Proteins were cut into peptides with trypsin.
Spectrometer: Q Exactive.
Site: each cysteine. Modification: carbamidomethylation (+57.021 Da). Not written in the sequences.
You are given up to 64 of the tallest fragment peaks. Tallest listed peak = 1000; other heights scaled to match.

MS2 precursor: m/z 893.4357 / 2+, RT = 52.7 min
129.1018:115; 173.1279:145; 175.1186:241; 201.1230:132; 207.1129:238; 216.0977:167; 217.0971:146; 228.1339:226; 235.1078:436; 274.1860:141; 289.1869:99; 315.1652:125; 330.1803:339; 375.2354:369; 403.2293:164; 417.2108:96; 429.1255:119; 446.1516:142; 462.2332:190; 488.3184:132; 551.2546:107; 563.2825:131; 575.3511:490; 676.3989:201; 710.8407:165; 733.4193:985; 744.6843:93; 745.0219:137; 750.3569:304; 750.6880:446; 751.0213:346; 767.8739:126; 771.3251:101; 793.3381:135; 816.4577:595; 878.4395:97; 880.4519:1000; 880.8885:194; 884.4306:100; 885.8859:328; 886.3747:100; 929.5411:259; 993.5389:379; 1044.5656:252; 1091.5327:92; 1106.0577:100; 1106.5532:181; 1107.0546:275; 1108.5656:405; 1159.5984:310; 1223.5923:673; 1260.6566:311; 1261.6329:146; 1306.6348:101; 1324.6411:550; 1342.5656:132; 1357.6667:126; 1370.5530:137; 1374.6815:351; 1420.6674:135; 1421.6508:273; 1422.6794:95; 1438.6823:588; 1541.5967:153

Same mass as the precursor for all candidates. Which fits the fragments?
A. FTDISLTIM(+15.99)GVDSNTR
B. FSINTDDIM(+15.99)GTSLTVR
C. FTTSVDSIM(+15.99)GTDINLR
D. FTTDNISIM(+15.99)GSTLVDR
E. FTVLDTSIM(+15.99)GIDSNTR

(B)

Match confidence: 99%
Peak annotations:
880.4519  y8
733.4193  y7
1223.5923  y11
816.4577  y8-64
1438.6823  y13
1324.6411  y12
575.3511  y5
235.1078  b2
1108.5656  y10
993.5389  y9
375.2354  y3
1374.6815  y13-64
330.1803  b3-18
1159.5984  y11-64
1421.6508  y13-17
929.5411  y9-64
1044.5656  y10-64
175.1186  y1
207.1129  a2
228.1339  IN internal
676.3989  y6
462.2332  b4
216.0977  NT internal
710.8407  y13-18^2
217.0971  b2-18
173.1279  SI-28 internal
446.1516  NTDD internal
274.1860  y2
1420.6674  y13-18
793.3381  b7
201.1230  SI internal
488.3184  y4
563.2825  b5
767.8739  y14-17^2
315.1652  SIN internal
1306.6348  y12-18
884.4306  p-18^2
1091.5327  y10-17